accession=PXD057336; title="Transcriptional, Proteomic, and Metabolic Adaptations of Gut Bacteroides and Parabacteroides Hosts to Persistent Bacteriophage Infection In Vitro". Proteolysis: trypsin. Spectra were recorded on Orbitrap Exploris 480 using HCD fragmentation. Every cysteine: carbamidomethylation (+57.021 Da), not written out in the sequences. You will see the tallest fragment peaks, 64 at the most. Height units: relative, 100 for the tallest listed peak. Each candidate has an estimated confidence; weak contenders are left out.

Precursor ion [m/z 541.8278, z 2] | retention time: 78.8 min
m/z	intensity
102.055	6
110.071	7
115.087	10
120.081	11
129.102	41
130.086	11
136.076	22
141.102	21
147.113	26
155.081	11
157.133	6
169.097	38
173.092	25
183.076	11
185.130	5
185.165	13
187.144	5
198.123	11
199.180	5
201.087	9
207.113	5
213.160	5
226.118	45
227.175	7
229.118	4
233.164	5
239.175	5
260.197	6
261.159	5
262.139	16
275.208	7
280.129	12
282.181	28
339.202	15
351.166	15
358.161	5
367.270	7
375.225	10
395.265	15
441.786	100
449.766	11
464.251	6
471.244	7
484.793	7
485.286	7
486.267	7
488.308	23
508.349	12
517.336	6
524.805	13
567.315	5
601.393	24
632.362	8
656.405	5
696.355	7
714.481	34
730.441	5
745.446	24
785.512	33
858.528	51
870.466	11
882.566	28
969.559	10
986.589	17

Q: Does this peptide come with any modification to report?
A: Nope.

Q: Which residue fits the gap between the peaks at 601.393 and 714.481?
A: The two peaks differ by 113.088; this matches leucine or isoleucine (L/I), residue mass 113.084.

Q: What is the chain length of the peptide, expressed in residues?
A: Residue count: 10.

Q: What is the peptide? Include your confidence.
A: EAPALILIDK
Confidence: 99%
Not ruled out: -

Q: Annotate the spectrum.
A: 102.055 a1, 129.102 y1-H2O, 130.086 y1-NH3, 141.102 AP-CO internal, 147.113 y1, 157.133 AL-CO internal, 169.097 AP internal, 173.092 a2, 183.076 b2-H2O, 185.130 AL internal, 199.180 LI-CO internal, 201.087 b2, 227.175 LI internal, 229.118 ID internal, 262.139 y2, 280.129 b3-H2O, 282.181 PAL internal, 351.166 b4-H2O, 375.225 y3, 395.265 PALI internal, 441.786 y8++, 464.251 b5-H2O, 488.308 y4, 508.349 PALIL internal, 601.393 y5, 714.481 y6, 785.512 y7, 882.566 y8

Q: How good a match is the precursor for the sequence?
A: The theoretical m/z is 541.8264, which gives an error of +2.5 ppm.